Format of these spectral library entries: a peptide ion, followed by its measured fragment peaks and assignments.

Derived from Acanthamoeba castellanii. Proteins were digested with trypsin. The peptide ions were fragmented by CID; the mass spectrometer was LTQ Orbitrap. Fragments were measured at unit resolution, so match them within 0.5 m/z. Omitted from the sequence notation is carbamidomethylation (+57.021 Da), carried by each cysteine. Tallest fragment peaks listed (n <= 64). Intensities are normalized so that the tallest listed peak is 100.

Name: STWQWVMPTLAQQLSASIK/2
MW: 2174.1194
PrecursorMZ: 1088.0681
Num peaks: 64
411.43 3
419.22 4
503.27 7 b4
505.29 3 y5
549.34 4
689.34 5 b5
690.37 6
694.81 4
702.25 4
753.41 10
770.44 11 b6-H2O
771.44 4
772.30 4
788.47 9 b6
789.45 4 b6 isotope
790.29 3
826.53 4
837.70 3
860.59 4
874.77 5
875.58 7
882.69 4
883.43 9
884.49 6
901.37 14 b7-H2O or y16²⁺
902.51 10
919.55 19 b7
920.46 7 b7 isotope
940.02 3
945.69 9 y9
946.70 7 y9 isotope
981.29 8
994.02 8 y17²⁺
996.07 4
1011.00 6
1011.82 3
1016.65 3 b8
1027.78 3
1035.26 6
1048.70 4
1058.99 4
1061.71 7
1068.93 3
1070.45 4
1071.21 13
1167.00 3
1231.09 5
1246.67 4
1256.76 100 y12
1257.80 59 y12 isotope
1258.79 9
1292.15 4
1369.83 6 y13-H2O
1387.75 42 y13
1388.89 43 y13 isotope
1389.99 15
1486.92 14 y14
1487.99 14 y14 isotope
1488.97 4
1557.13 4
1672.97 9 y15
1674.03 5 y15 isotope
1675.03 7
1829.16 6
How sure: 99%